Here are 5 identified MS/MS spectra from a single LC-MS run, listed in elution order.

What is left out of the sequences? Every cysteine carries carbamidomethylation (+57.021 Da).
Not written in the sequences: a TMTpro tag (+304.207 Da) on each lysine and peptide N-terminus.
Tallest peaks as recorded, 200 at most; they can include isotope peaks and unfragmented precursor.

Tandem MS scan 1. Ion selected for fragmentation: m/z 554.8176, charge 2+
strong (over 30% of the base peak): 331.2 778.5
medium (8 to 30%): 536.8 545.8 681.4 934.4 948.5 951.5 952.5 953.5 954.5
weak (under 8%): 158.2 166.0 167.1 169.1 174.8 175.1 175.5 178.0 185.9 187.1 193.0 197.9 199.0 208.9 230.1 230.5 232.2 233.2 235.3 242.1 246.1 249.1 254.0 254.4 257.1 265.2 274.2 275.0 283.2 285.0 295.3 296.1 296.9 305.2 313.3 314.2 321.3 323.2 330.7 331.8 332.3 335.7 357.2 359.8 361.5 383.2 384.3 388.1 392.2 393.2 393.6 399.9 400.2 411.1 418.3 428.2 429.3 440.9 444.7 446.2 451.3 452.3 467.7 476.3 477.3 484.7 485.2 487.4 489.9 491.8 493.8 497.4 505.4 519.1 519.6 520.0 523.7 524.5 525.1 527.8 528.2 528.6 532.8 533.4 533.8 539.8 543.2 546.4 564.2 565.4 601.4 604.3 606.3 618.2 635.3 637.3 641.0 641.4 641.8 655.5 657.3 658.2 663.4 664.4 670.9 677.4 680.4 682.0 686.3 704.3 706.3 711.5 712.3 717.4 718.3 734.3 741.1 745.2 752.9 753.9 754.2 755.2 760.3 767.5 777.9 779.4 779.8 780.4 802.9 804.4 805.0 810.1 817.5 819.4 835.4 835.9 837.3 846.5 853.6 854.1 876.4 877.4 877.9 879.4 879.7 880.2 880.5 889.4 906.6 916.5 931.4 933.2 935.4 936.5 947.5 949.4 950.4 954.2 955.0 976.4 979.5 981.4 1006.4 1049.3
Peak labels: 778.5 -> b5, 331.2 -> y3, 545.8 -> prec-H2O 2+, 934.4 -> b7, 428.2 -> y4-H2O, 175.1 -> y1, 779.4 -> b5 iso1, 835.4 -> b6, 505.4 -> b2, 392.2 -> b1, 663.4 -> b4, 717.4 -> y7, 446.2 -> y4, 606.3 -> b3, 604.3 -> y6, 429.3 -> y4-H2O iso1, 935.4 -> b7 iso1, 664.4 -> b4 iso1, 718.3 -> y7 iso1, 393.2 -> b1 iso1
Possible peptides: {"SITGDGVR": 0.99}
Molecular formula: C40[13C]7H82N12[15N]2O16
From protein: Protein containing aminopeptidase domain (KY5_0152c, A0A291Q0F9)
Residues the ladder does not order: none

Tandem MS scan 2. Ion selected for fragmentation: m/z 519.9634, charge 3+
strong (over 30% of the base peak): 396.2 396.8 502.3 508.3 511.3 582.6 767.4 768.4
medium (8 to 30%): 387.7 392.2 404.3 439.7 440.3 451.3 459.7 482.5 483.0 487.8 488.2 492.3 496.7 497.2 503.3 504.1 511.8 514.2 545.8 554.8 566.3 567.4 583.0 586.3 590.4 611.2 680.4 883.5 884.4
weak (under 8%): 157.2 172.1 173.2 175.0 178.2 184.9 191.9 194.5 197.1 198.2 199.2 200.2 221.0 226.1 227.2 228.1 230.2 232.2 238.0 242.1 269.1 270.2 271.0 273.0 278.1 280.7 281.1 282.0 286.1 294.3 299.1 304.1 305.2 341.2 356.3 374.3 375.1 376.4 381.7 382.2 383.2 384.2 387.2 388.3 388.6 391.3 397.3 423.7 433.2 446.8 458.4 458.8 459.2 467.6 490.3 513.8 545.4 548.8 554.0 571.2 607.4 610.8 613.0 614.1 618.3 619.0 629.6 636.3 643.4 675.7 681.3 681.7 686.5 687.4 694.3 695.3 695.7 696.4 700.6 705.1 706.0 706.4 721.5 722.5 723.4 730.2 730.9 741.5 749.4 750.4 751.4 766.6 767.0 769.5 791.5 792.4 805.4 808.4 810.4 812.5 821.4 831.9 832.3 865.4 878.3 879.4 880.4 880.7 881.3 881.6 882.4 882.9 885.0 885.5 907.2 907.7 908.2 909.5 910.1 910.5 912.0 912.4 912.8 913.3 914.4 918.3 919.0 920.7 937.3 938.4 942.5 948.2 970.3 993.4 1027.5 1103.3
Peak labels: 396.2 -> y4 2+, 767.4 -> b4, 566.3 -> y2, 451.3 -> y1, 439.7 -> y5 2+, 514.2 -> prec-H2O 3+, 554.8 -> b7 2+, 680.4 -> b3, 487.8 -> b6-H2O 2+, 497.2 -> b6 2+, 404.3 -> b1, 694.3 -> y3, 681.3 -> b3 iso1
Possible peptides: {"VFESPQDK": 0.99}
Molecular formula: C58[13C]14H114N12[15N]4O21
From protein: 1-deoxy-D-xylulose-5-phosphate synthase (dxs, A0A291QIA1)
Residues the ladder does not order: F2-E3

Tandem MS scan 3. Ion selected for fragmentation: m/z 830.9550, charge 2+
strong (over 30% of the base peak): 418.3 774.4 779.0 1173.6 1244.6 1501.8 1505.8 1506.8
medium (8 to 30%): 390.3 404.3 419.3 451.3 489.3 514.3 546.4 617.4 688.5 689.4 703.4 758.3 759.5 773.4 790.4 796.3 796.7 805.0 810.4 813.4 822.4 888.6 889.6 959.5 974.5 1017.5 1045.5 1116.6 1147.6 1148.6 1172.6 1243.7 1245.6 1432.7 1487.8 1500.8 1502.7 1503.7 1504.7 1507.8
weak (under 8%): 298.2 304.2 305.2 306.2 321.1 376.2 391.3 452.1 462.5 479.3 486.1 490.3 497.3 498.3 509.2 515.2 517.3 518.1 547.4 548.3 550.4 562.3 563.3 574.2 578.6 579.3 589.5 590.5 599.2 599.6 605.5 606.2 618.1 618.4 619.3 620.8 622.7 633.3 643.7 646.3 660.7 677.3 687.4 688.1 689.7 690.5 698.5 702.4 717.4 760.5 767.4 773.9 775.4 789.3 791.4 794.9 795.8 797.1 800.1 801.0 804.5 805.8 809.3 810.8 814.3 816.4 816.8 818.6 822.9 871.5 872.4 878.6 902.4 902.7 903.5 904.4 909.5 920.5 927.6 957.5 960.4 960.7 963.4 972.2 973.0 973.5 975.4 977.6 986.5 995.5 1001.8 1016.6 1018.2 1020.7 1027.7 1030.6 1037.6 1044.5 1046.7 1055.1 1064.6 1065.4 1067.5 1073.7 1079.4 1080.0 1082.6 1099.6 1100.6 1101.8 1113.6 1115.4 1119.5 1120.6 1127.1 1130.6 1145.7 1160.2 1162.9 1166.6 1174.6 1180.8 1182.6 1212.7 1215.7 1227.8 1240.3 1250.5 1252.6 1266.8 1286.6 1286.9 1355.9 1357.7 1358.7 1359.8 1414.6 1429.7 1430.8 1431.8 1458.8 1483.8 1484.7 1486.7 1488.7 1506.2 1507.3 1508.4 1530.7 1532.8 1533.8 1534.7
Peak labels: 1244.6 -> b11, 418.3 -> b1, 1243.7 -> y13, 773.4 -> y7, 888.6 -> b7, 390.3 -> a1, 489.3 -> b2, 1245.6 -> b11 iso1, 759.5 -> b6, 1147.6 -> b10, 514.3 -> y4, 419.3 -> b1 iso1, 959.5 -> b8, 1172.6 -> y12, 617.4 -> b4, 546.4 -> b3, 688.5 -> b5, 1044.5 -> y10, 497.3 -> y4-NH3, 760.5 -> b6 iso1, 1016.6 -> b9, 1357.7 -> b12, 973.5 -> y9, 702.4 -> y6, 490.3 -> b2 iso1, 515.2 -> y4 iso1, 1486.7 -> b13, 902.4 -> y8, 960.4 -> b8 iso1, 1358.7 -> b12 iso1, 589.5 -> a4, 304.2 -> y2, 547.4 -> b3 iso1
Possible peptides: {"IAGAAAEAGMPLER": 0.99}
Molecular formula: C65[13C]7H122N18[15N]2O22S
From protein: phosphoenolpyruvate--glycerone phosphotransferase (KY5_0811, A0A291Q277)
Residues the ladder does not order: none

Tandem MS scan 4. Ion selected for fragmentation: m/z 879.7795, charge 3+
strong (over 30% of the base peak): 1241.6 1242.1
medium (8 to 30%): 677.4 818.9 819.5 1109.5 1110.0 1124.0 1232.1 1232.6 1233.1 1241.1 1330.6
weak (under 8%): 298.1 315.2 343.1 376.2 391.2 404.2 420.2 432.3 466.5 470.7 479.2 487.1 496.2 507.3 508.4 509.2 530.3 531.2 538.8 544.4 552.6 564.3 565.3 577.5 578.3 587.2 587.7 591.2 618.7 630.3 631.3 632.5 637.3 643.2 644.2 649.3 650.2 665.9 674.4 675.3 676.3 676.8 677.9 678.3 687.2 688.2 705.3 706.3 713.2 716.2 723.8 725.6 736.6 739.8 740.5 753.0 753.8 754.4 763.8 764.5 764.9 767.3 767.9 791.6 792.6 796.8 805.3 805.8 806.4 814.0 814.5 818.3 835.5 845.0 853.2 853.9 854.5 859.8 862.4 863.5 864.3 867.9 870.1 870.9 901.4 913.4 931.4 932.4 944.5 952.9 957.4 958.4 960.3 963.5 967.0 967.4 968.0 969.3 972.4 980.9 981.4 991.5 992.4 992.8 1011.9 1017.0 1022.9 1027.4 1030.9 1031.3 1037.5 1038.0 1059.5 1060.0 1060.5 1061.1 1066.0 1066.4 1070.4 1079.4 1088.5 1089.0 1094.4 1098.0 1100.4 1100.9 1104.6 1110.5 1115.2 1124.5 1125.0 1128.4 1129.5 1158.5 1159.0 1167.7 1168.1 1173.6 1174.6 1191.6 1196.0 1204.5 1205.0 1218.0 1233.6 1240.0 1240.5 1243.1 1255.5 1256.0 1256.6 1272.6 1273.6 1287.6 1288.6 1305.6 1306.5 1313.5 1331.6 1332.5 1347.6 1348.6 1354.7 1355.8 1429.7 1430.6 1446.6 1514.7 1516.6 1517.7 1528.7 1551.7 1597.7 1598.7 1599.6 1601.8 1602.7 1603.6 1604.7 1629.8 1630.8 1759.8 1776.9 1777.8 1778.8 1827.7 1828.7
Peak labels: 1109.5 -> y19 2+, 1330.6 -> y11-NH3, 677.4 -> b4, 1124.0 -> b17 2+, 1232.1 -> b19 2+, 967.0 -> b14 2+, 931.4 -> y8, 705.3 -> y6, 853.9 -> b12 2+, 1331.6 -> y11-NH3 iso1, 863.5 -> b5, 420.2 -> b1, 1273.6 -> b9-NH3, 1272.6 -> b9-H2O, 674.4 -> y11 2+, 1173.6 -> b8-H2O, 1104.6 -> b7, 391.2 -> y3, 1191.6 -> b8, 991.5 -> b6, 1066.0 -> y18 2+, 932.4 -> y8 iso1, 706.3 -> y6 iso1, 1174.6 -> b8-H2O iso1, 992.4 -> b6 iso1
Possible peptides: {"DSGLWQLSVPYRPEQGESER": 0.99}
Molecular formula: C109[13C]7H178N30[15N]2O38
From protein: Monooxygenase (KY5_6676, A0A291QJQ1)
Residues the ladder does not order: G3-L4, P10-R12, P13-E14, Q15-E17, S18-E19

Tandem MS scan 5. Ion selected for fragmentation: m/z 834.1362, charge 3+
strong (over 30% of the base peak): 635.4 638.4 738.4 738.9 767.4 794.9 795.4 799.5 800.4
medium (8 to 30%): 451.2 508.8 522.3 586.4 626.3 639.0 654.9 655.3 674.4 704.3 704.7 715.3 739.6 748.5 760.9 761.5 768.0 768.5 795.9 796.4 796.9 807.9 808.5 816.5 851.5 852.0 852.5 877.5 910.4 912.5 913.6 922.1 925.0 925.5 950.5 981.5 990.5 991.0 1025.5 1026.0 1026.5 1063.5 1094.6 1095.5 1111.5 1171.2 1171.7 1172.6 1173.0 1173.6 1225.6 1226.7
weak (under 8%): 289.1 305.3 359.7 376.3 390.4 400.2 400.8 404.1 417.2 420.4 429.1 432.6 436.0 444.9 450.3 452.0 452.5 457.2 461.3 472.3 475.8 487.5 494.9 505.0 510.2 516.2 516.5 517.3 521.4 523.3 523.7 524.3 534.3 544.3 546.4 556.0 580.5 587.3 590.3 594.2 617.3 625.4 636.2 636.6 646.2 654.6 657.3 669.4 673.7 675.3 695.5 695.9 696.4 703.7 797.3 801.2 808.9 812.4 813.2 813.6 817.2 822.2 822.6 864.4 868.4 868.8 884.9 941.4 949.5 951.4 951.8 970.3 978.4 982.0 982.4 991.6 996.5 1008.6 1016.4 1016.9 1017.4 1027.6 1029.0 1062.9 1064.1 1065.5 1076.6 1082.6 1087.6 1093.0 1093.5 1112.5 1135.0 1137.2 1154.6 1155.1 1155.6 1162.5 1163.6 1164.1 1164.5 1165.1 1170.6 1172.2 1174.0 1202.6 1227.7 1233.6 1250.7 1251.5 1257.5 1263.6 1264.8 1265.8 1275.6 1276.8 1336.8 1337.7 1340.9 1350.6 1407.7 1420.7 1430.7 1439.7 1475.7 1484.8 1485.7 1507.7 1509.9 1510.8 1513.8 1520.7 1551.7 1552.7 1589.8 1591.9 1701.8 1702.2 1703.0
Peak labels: 799.5 -> y7, 800.4 -> y7 iso1, 738.4 -> b11 2+, 795.4 -> b12 2+, 638.4 -> b9 2+, 852.0 -> b13 2+, 912.5 -> y8, 1025.5 -> y9, 508.8 -> b6 2+, 1225.6 -> y11, 674.4 -> b10 2+, 913.6 -> y8 iso1, 1475.7 -> b11, 461.3 -> b1, 1275.6 -> b9, 1276.8 -> b9 iso1
Possible peptides: {"RVTIIESGDAELLPGELVER": 0.90}
Molecular formula: C103[13C]7H187N27[15N]2O36
From protein: DNA-directed RNA polymerase subunit beta' (rpoC, A0ABY3WDV2)
Residues the ladder does not order: V2-E6, S7-D9, P14-R20

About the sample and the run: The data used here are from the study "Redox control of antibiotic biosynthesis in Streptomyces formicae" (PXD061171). Sample source (organism): Streptomyces formicae. Sample conditions: material: whole-cell biomass; medium: SFM agar; time: 5 days growth. The digestion used trypsin. The instrument in this experiment was Orbitrap Eclipse; ions were fragmented by CID. Fragment tolerance: 0.5 m/z.